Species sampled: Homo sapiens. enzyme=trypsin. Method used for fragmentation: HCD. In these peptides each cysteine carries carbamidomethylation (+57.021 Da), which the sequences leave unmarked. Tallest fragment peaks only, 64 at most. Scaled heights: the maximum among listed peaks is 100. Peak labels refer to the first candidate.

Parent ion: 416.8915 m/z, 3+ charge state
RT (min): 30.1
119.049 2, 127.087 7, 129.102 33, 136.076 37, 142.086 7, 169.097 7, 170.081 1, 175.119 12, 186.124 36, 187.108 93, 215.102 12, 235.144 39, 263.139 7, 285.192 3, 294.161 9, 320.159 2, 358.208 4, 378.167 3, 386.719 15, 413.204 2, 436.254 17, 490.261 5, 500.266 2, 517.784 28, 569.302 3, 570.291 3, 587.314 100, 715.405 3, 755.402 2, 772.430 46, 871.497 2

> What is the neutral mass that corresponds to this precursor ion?
1247.653 Da, found by subtracting 1.00728 from the m/z and multiplying the difference by 3.

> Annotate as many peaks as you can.
  136.076 imm(Y)
  175.119 y1
  186.124 int GK
  187.108 a2
  215.102 b2
  235.144 int VY-CO
  263.139 int VY
  285.192 int VGK
  294.161 y5 2+
  320.159 int YVG
  358.208 y6 2+
  378.167 b3
  386.719 y7 2+
  413.204 int PSLD
  436.254 y8 2+
  490.261 y4
  517.784 y9 2+
  569.302 y5-H2O
  570.291 y5-NH3
  587.314 y5
  715.405 y6
  755.402 y7-NH3
  772.430 y7
  871.497 y8

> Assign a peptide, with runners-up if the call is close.
DVYVGKPSLDR [0.99]

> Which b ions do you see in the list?
b2 and b3.

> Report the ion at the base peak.
Peak at m/z 587.314, assigned y5: the last 5 residues (PSLDR), charge 1+.